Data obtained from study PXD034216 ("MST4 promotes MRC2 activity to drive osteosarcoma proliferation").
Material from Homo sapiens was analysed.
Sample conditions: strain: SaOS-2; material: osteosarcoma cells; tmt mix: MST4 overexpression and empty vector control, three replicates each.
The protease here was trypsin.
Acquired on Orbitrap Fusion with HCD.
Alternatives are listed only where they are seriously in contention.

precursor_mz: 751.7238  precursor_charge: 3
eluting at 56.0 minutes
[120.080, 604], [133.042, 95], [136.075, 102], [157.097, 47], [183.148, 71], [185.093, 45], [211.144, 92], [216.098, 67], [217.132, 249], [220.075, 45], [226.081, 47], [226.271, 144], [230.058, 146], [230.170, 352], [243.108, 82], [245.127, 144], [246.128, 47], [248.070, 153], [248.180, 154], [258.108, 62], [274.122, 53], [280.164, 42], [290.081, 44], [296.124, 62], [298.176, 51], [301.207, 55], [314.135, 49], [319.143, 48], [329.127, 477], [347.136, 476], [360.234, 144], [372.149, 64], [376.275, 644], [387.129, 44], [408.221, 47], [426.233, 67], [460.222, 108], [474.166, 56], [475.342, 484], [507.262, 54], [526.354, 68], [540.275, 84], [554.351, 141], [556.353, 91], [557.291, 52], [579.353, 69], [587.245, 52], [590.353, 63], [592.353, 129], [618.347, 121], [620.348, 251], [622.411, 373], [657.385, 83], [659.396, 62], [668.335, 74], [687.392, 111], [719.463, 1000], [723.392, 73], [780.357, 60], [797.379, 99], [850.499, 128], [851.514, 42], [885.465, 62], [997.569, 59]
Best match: C[Carbamidomethyl]SVLPLSQNQEFMPFVK[TMT6plex] [confident]
Modifications: carbamidomethylation on C1 and a TMT 6/10/11-plex tag on K17 | Bond coverage: 9 of 16 | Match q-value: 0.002 | Protein's organism: Homo sapiens | Order not fixed by the main ion series: C1-S2, P5-E11
Peak annotations: 376.275 is y1, 475.342 is y2, 622.411 is y3, 719.463 is y4, 360.234 is y4^2, 850.499 is y5, 997.569 is y6, 248.070 is b2, 347.136 is b3, 460.222 is b4, 230.058 is b2-18, 329.127 is b3-18, 133.042 is a1, 220.075 is a2, 319.143 is a3, 183.148 is int LP-28, 211.144 is int LP, 216.098 is int SQ, 217.132 is int PF-28, 243.108 is int QN, 245.127 is int PF, 258.108 is int QE, 280.164 is int PLS-18, 298.176 is int PLS, 372.149 is int NQE, 426.233 is int PLSQ, 540.275 is int PLSQN, 668.335 is int PLSQNQ, 120.080 is imm(F), 230.170 is tag ion